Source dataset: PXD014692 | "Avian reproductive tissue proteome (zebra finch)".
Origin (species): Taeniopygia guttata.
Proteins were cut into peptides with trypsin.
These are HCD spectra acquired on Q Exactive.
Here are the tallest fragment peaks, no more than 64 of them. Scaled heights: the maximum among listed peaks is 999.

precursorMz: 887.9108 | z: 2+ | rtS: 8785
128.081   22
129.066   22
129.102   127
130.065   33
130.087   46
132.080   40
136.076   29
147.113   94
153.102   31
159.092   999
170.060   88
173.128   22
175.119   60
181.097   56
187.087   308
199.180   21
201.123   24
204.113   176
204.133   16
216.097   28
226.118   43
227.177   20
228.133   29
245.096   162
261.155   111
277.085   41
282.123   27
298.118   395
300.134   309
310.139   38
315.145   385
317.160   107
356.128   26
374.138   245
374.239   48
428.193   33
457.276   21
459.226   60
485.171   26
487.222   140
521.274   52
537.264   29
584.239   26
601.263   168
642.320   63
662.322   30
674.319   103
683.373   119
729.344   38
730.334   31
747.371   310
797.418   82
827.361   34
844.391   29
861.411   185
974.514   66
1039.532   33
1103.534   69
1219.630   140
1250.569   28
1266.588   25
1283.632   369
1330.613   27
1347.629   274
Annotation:
y1	147.113
y2	261.155
y3	374.239
y4	521.274
y6	747.371
y7	861.411
y9	1103.534
y10	1250.569
y11	1347.629
y11^2	674.319
b2	300.134
b3	428.193
y1-18	129.102
y1-17	130.087
y4-64	457.276
y6-64	683.373
y7-64	797.418
y7-17	844.391
y11-64	1283.632
y11-64^2	642.320
y12-18^2	729.344
b2-18	282.123
int(QP)	226.118
int(IN)	228.133
int(PM[Oxidation])	245.096
int(M[Oxidation]E)	277.085
int(WQ)	315.145
int(PM[Oxidation]E-18)	356.128
int(PM[Oxidation]E)	374.138
int(PM[Oxidation]EI)	487.222
int(PM[Oxidation]EIN)	601.263
immonium W	159.092
Rank 1: [Acetyl]-AWQPM[Oxidation]EINPEM[Oxidation]LNK
Confidence: 0.99
Theoretical neutral mass: 1773.8066 Da; Precursor error: +0.3 ppm; Explained intensity: 70%; Bond coverage: 10 of 13; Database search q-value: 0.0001